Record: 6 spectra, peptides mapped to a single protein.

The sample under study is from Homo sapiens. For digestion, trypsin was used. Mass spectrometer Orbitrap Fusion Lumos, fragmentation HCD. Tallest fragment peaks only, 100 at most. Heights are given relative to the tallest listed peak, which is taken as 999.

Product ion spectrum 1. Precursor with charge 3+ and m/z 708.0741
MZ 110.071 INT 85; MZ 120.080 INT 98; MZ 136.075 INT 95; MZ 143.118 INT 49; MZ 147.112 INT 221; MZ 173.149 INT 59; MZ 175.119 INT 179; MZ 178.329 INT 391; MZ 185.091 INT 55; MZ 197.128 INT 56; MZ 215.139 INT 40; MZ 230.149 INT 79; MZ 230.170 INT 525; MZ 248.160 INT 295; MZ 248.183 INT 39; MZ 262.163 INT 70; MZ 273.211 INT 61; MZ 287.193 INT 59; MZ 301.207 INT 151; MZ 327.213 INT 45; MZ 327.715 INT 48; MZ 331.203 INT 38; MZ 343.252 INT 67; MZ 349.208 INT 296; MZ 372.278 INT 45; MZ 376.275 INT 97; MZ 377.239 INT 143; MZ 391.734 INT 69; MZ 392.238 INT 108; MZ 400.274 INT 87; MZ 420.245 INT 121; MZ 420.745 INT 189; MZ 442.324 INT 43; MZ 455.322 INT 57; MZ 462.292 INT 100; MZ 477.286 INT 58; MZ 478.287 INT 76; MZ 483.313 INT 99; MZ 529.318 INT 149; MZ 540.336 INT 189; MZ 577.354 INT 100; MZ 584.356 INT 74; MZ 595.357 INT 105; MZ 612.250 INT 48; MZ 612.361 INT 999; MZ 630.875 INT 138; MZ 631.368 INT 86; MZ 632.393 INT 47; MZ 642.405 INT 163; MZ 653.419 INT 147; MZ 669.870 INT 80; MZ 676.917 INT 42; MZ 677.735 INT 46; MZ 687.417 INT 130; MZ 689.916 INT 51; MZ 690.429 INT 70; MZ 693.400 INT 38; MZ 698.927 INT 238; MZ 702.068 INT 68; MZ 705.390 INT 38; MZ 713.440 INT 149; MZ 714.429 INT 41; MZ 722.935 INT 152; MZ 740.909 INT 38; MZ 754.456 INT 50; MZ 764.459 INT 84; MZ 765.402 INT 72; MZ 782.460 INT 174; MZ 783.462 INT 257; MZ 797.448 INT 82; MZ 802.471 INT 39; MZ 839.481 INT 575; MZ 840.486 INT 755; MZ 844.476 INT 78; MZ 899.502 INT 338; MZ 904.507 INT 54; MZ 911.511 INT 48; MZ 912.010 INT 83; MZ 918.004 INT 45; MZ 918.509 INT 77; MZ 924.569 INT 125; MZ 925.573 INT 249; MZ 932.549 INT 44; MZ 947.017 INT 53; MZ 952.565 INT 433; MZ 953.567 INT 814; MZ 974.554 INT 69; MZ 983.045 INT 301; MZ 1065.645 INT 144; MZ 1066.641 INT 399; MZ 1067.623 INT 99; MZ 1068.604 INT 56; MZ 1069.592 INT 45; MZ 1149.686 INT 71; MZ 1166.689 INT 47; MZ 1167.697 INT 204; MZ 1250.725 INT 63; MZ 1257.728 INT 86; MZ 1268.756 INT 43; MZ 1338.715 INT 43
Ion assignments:
y1 +R: 175.12
y6: 765.40
y8++ +TK(tmt): 612.36
y9 +N(deam): 1338.72
y9++: 669.87
y10++ +A: 705.39
y11++ +A: 740.91
y12++ +L: 797.45
y14++ +VE: 911.51
b1 +(tmt)-A: 301.21
b2 +V: 400.27
b3 +E: 529.32
b4 +L: 642.41
b5 +A: 713.44
b7 +AN(deam): 899.50
b11++: 764.46
b12++ +C(cam): 844.48
b13++ +F: 918.00
b14++ +I: 974.55
a1: 273.21
a2: 372.28
p-H2O+++: 702.07
imm(F): 120.08
intact tag: 230.17
y14++ 13C: 912.01
b13++ 13C: 918.51
Top candidate: (tmt)-AVELAAN(deam)TK(tmt)GIC(cam)FIR
Confidence in the match: 0.99

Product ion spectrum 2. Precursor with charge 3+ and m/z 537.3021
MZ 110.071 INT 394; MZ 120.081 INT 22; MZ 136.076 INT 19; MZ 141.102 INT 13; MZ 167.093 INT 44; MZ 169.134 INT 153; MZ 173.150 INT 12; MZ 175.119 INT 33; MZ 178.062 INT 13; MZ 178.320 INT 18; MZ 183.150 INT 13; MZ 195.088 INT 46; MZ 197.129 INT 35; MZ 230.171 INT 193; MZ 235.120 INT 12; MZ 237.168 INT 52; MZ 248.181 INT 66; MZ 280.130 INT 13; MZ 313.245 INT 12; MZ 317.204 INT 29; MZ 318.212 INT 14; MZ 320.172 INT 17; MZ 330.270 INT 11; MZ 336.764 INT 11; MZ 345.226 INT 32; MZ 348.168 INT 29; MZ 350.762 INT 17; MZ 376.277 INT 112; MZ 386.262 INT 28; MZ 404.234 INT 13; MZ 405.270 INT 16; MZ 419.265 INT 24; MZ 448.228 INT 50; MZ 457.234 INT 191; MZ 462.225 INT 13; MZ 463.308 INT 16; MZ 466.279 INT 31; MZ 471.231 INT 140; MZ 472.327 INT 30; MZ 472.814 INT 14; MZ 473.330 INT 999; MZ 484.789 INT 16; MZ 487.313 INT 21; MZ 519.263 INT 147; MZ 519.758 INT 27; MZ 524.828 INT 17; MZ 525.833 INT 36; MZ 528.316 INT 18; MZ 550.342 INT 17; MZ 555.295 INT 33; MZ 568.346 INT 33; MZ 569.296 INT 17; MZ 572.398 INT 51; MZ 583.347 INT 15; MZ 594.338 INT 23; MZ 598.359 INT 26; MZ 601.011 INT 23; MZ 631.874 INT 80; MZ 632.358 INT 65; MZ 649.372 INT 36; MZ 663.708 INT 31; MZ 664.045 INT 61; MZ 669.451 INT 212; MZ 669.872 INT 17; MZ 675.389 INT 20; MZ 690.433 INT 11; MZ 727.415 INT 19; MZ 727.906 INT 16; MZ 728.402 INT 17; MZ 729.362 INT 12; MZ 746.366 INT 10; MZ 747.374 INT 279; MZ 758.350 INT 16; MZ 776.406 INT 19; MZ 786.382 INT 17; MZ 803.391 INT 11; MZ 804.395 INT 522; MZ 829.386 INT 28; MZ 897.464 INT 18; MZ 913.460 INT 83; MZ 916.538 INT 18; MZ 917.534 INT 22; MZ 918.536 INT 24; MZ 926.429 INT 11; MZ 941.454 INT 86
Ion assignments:
y1 +K(tmt): 376.28
y2 +P: 473.33
y2++: 237.17
y3 +V: 572.40
y4 +P: 669.45
b1 +(tmt)-S: 317.20
b2 +S: 404.23
b3 +D: 519.26
b5 +LD: 747.37
b6 +G: 804.40
b7 +H: 941.45
b7++: 471.23
b8++ +P: 519.76
b9++ +V: 569.30
b5-H2O: 729.36
b6-H2O: 786.38
b7-H2O++: 462.23
a6: 776.41
a7: 913.46
int GH-CO: 167.09
int PV-CO: 169.13
int GH: 195.09
int PV: 197.13
int HP: 235.12
imm(H): 110.07
intact tag: 230.17
Top candidate: (tmt)-SSDLDGHPVPK(tmt)
Confidence in the match: 0.99

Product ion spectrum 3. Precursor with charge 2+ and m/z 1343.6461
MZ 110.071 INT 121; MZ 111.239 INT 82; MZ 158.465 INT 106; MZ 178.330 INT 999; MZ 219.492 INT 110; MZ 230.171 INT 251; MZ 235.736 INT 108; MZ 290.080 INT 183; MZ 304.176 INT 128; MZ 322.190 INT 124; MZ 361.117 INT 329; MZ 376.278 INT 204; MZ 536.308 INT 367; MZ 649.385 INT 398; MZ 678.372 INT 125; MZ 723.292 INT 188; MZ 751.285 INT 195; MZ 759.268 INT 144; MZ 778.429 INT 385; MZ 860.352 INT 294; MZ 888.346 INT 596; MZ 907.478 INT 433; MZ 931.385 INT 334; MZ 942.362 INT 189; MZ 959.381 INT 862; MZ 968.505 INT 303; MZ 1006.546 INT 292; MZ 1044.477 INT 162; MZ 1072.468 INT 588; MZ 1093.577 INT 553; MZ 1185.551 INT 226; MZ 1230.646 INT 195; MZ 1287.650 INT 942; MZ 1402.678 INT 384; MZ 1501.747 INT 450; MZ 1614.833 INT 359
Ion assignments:
y1 +K(tmt): 376.28
y2 +C(cam): 536.31
y3 +L: 649.39
y4 +E: 778.43
y5 +E: 907.48
y6 +V: 1006.55
y7 +S: 1093.58
y8 +H: 1230.65
y9 +G: 1287.65
y10 +D: 1402.68
y11 +V: 1501.75
y12 +I: 1614.83
y15++ +HAI: 968.51
b2 +C(cam)E: 290.08
b3 +A: 361.12
b6 +FGW: 751.29
b7 +H: 888.35
b8 +A: 959.38
b9 +I: 1072.47
b10 +I: 1185.55
a6: 723.29
a7: 860.35
a8: 931.39
a9: 1044.48
int HAI: 322.19
imm(H): 110.07
intact tag: 230.17
Top candidate: C(cam)EAFGWHAIIVDGHSVEELC(cam)K(tmt)
Confidence in the match: 0.99

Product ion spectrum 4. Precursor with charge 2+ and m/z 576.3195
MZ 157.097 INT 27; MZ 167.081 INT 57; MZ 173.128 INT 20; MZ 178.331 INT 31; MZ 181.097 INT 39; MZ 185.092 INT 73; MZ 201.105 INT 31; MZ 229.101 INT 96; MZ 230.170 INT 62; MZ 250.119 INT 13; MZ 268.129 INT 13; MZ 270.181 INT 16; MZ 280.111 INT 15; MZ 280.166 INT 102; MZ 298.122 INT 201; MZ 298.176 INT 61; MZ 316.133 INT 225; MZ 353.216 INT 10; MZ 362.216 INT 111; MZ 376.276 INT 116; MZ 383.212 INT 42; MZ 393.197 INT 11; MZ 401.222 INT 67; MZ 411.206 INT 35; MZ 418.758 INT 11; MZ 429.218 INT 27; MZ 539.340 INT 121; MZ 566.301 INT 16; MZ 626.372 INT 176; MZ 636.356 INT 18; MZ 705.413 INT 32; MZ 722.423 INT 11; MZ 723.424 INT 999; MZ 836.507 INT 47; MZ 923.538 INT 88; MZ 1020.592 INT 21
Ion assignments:
y1 +K(tmt): 376.28
y2 +Y: 539.34
y3 +S: 626.37
y4 +P: 723.42
y4++: 362.22
y5 +L: 836.51
y5++: 418.76
y6 +S: 923.54
y7 +P: 1020.59
b2 +MP: 229.10
b3 +S: 316.13
b4 +L: 429.22
y4-H2O: 705.41
b3-H2O: 298.12
b4-H2O: 411.21
a2: 201.11
a4: 401.22
int PS-CO: 157.10
int PS-H2O: 167.08
int PS: 185.09
int PSL-H2O: 280.17
int PSL: 298.18
intact tag: 230.17
Top candidate: MPSLPSYK(tmt)
Confidence in the match: 0.99

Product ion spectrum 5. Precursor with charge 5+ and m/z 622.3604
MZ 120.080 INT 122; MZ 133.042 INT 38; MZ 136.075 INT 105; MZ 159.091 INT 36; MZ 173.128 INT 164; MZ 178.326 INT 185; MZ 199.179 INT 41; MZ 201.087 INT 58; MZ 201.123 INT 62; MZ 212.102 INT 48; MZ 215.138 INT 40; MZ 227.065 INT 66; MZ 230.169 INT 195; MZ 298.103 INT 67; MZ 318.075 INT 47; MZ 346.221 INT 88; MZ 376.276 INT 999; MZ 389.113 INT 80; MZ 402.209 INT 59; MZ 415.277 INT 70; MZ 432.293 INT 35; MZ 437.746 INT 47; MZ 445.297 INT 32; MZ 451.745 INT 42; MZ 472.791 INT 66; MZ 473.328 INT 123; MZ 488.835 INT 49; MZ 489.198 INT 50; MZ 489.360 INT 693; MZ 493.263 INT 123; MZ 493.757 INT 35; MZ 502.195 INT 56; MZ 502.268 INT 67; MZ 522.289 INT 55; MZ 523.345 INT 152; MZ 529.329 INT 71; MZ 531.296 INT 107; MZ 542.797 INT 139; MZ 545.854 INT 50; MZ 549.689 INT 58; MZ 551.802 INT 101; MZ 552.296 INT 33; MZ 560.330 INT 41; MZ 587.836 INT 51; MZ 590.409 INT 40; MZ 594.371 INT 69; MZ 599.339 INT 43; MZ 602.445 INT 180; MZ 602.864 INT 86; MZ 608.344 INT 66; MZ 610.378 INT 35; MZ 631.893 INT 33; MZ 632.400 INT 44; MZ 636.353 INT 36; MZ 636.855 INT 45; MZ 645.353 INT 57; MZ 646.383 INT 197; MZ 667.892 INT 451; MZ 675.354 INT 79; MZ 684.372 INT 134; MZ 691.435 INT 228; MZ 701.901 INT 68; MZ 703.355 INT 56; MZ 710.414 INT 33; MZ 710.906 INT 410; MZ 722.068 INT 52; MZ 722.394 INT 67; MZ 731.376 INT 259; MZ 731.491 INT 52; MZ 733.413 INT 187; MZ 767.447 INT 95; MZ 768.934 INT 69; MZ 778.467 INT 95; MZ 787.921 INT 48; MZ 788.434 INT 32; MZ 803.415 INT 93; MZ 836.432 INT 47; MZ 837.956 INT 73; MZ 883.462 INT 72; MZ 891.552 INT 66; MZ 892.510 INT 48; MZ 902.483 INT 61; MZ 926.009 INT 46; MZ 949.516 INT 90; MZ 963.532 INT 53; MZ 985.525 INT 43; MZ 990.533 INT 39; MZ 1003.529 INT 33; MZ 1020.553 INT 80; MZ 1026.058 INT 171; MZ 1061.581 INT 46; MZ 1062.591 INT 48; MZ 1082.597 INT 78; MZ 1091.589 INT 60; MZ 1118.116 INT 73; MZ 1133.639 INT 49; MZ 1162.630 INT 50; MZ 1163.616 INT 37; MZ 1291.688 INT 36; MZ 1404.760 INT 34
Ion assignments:
y1 +K(tmt): 376.28
y2 +L: 489.36
y3 +L: 602.45
y4 +E: 731.49
b2 +SK(tmt): 445.30
b3 +D: 560.33
b4 +D: 675.35
b5 +Q: 803.42
b5++: 402.21
b6 +V: 902.48
b6++: 451.75
b7 +T: 1003.53
b7++: 502.27
b8++ +V: 551.80
b9++ +I: 608.34
b10++ +G: 636.86
b16++: 926.01
b17++ +E: 990.53
b18++ +A: 1026.06
b18+++: 684.37
b19++ +L: 1082.60
b19+++: 722.07
b20++ +A: 1118.12
b7-H2O: 985.53
b7-H2O++: 493.26
b7-NH3++: 493.76
b8-H2O++: 542.80
b9-H2O++: 599.34
intact tag: 230.17
Top candidate: SK(tmt)DDQVTVIGAGVTLHEALAAAELLK(tmt)
Confidence in the match: 0.99

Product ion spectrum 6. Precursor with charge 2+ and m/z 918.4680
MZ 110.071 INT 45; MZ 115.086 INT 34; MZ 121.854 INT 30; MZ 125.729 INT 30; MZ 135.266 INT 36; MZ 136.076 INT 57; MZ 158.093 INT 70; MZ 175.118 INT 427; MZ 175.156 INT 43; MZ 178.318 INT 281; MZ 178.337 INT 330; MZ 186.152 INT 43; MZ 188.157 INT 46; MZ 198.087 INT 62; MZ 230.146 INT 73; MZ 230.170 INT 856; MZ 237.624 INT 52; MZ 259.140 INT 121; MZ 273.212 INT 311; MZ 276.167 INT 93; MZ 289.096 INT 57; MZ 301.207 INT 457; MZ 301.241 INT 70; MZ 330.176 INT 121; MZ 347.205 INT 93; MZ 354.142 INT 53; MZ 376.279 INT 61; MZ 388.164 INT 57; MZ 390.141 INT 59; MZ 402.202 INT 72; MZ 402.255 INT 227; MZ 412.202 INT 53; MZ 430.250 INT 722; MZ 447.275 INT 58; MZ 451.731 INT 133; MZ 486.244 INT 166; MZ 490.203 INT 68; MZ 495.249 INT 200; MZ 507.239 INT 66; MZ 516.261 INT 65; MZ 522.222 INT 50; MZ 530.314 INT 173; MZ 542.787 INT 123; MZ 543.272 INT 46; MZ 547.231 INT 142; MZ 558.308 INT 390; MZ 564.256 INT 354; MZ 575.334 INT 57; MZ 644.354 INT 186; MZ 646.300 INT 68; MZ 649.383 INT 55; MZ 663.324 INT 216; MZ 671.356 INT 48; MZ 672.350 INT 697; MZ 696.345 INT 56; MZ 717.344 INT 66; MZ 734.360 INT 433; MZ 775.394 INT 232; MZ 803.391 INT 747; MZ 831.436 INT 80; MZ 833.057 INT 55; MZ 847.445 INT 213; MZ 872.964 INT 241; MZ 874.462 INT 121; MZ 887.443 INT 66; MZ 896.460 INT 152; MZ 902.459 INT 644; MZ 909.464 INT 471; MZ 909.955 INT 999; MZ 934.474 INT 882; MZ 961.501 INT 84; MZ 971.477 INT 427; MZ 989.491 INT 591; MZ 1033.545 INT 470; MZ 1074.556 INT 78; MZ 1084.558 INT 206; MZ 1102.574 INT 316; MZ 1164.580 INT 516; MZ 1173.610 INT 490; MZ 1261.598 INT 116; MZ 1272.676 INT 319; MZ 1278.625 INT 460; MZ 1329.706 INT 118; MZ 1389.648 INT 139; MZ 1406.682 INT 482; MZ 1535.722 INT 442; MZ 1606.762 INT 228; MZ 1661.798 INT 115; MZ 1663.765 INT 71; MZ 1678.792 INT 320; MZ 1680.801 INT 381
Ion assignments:
y1 +R: 175.12
y2 +T: 276.17
y3 +A: 347.21
y4 +C(cam): 507.24
y5 +G: 564.26
y6 +V: 663.32
y7 +A: 734.36
y8 +I: 847.45
y9 +S: 934.47
y10 +V: 1033.55
y11 +M: 1164.58
y12 +N: 1278.63
y13 +Q: 1406.68
y14 +E: 1535.72
b1 +(tmt)-A: 301.21
b2 +E: 430.25
b3 +Q: 558.31
b4 +N: 672.35
b5 +M: 803.39
b6 +V: 902.46
b7 +S: 989.49
b8 +I: 1102.57
b9 +A: 1173.61
b10 +V: 1272.68
b11 +G: 1329.71
b14 +C(cam)AT: 1661.80
y1-NH3: 158.09
y2-NH3: 259.14
y3-NH3: 330.18
y4-NH3: 490.20
y5-NH3: 547.23
y6-NH3: 646.30
y12-NH3: 1261.60
y13-NH3: 1389.65
b7-H2O: 971.48
b8-H2O: 1084.56
a1: 273.21
a2: 402.26
a3: 530.31
a4: 644.35
a5: 775.39
a6: 874.46
a7: 961.50
p-H2O++: 909.46
p-NH3++: 909.96
int GC(cam)A: 289.10
int AVGC(cam): 388.16
int GC(cam)AT: 390.14
intact tag: 230.17
Top candidate: (tmt)-AEQNMVSIAVGC(cam)ATR
Confidence in the match: 0.99

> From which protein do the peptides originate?
Transketolase (TKT, P29401).

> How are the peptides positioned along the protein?
SSDLDGHPVPK (104-114), CEAFGWHAIIVDGHSVEELCK (206-226), MPSLPSYK (303-310), AEQNMVSIAVGCATR (365-379), AVELAANTKGICFIR (457-471), SKDDQVTVIGAGVTLHEALAAAELLK (498-523).

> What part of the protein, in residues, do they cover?
The protein has 623 residues and they cover 96 of them (15%).